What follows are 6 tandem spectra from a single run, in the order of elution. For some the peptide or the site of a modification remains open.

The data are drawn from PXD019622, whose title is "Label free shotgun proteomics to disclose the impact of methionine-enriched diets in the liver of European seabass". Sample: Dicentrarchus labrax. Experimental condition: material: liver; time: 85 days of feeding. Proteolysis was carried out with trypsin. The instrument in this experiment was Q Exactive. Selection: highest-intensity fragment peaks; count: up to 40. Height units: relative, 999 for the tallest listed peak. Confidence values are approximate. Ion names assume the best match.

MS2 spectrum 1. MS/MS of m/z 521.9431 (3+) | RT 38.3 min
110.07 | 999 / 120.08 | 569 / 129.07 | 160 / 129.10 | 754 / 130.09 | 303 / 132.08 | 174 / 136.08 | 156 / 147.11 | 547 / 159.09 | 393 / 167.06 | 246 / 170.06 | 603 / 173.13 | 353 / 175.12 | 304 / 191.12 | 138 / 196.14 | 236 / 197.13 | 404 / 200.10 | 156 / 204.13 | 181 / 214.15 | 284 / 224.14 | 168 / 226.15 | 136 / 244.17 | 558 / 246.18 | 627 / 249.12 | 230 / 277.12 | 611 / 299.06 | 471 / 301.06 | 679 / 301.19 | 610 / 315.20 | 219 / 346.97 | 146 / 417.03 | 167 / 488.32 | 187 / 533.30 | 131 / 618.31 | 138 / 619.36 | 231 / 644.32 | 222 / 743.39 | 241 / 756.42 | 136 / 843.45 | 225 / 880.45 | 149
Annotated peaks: 110.07 immonium H; 129.10 y_1-H2O; 130.09 y_1-NH3; 147.11 y_1; 214.15 a_2; 224.14 b_2-H2O; 226.15 y_2-H2O; 244.17 y_2; 315.20 y_3; 644.32 y_6; 743.39 y_7; 880.45 y_8
ID: QIAQSGVHVDVDAPK (90%)

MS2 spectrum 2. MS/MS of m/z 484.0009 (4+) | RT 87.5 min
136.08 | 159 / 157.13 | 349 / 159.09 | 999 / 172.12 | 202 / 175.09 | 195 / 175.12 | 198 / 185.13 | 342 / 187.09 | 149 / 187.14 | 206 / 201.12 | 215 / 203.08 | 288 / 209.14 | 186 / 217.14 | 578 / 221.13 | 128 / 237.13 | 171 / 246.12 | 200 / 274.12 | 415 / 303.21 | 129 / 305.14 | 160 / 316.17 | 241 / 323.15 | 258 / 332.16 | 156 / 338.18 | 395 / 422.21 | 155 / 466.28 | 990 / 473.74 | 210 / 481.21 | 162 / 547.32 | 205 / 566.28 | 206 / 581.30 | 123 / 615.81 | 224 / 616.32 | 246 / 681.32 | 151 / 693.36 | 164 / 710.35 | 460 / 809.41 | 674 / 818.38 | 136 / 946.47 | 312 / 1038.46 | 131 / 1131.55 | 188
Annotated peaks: 136.08 immonium Y; 157.13 a_2; 159.09 immonium W; 175.09 int. AM-CO; 185.13 b_2; 201.12 int. IS; 203.08 int. AM; 209.14 int. HV-CO; 237.13 int. HV; 246.12 int. SW-CO; 274.12 int. SW; 303.21 y_2; 316.17 b_3; 323.15 int. GQH; 332.16 int. MIS; 422.21 int. VGQH; 466.28 y_3; 473.74 y_7++; 481.21 int. HVED; 566.28 y_9++; 581.30 y_4; 615.81 y_10++; 616.32 y_10++ isotope; 710.35 y_5; 809.41 y_6; 946.47 y_7; 1131.55 y_9
ID: IAMISWVGQHVEDYRK isolated at M+1 (99%)

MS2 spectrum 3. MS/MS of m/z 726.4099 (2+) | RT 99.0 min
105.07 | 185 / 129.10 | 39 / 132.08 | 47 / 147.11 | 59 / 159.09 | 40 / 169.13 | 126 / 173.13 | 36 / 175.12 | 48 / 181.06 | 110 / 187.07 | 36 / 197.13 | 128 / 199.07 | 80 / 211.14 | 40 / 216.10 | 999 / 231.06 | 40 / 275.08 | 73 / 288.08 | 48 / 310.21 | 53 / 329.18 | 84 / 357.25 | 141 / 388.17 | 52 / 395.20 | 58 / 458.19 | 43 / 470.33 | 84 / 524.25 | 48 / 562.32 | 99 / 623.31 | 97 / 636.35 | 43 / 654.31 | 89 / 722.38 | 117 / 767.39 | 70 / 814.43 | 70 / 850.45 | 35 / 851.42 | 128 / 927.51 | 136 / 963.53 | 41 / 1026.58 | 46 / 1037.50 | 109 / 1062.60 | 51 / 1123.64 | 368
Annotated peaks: 129.10 y_1-H2O; 147.11 y_1; 169.13 int. PV-CO; 197.13 int. PV; 199.07 b_2-NH3; 211.14 int. IP; 216.10 b_2; 231.06 int. DD; 310.21 int. IPV; 329.18 b_3; 357.25 y_3; 458.19 int. INDD; 470.33 y_4; 562.32 y_10++; 654.31 int. PVINDD; 814.43 y_7; 927.51 y_8; 1026.58 y_9; 1123.64 y_10
ID: SQIPVINDDLPLK (99%)

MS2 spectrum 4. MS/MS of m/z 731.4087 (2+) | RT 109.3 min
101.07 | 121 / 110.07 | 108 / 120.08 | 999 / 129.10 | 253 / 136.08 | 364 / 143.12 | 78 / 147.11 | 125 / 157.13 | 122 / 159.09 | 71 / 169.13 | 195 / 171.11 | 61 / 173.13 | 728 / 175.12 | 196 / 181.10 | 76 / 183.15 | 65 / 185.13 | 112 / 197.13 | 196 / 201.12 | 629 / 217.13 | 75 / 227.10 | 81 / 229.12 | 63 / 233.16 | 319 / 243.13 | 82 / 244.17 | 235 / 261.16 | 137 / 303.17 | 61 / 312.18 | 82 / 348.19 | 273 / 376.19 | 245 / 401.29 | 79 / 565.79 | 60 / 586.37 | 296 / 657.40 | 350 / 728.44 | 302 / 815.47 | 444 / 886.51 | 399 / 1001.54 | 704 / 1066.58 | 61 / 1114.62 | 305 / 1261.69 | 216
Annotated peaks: 101.07 immonium Q; 120.08 immonium F; 173.13 a_2; 175.12 y_1; 201.12 b_2; 229.12 int. LD; 233.16 int. FL-CO; 261.16 int. FL; 348.19 b_3; 376.19 int. FLD; 401.29 y_3; 586.37 y_5; 657.40 y_6; 728.44 y_7; 815.47 y_8; 886.51 y_9; 1001.54 y_10; 1114.62 y_11; 1261.69 y_12
ID: TVFLDASAAGQILR (99%)

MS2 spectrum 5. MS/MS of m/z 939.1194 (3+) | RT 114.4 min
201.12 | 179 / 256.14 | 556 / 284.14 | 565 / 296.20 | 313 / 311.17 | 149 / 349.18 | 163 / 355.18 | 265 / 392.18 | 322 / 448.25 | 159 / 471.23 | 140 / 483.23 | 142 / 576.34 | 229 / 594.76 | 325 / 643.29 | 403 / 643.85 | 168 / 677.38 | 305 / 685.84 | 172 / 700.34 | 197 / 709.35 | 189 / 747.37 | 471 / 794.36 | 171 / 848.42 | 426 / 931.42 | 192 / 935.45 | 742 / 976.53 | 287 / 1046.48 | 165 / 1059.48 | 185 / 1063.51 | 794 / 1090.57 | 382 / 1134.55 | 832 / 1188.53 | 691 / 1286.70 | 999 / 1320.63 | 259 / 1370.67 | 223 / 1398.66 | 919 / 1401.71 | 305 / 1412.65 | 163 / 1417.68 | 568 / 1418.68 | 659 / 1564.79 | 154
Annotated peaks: 256.14 int. PW-CO; 284.14 int. PW; 349.18 y_3; 355.18 int. PWA; 448.25 y_4; 471.23 b_4; 483.23 int. PWAQ; 594.76 b_9++; 643.29 b_10++; 700.34 y_13-H2O++; 709.35 y_13++; 747.37 y_7; 794.36 b_6; 848.42 y_8; 931.42 b_7; 935.45 y_9; 1046.48 y_10-NH3; 1059.48 b_8; 1063.51 y_10; 1134.55 y_11; 1188.53 b_9; 1320.63 y_12; 1370.67 a_11; 1398.66 b_11; 1417.68 y_13; 1418.68 y_13 isotope
ID: C[+39.9949]ILTWHHQEPLPWAQSTGNQVSSR (70%)

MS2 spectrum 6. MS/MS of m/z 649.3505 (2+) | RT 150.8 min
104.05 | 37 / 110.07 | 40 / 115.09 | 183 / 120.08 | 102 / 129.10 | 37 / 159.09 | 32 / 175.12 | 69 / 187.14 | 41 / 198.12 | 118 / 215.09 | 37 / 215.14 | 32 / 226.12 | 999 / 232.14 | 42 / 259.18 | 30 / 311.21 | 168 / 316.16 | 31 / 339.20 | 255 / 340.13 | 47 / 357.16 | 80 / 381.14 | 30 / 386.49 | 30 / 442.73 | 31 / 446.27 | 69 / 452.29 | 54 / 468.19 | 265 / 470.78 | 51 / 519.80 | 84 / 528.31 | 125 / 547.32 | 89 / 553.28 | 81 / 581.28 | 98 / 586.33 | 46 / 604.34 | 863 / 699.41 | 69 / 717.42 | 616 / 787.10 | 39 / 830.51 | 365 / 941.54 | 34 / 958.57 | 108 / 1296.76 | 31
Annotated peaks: no ion series assigned
ID: unassigned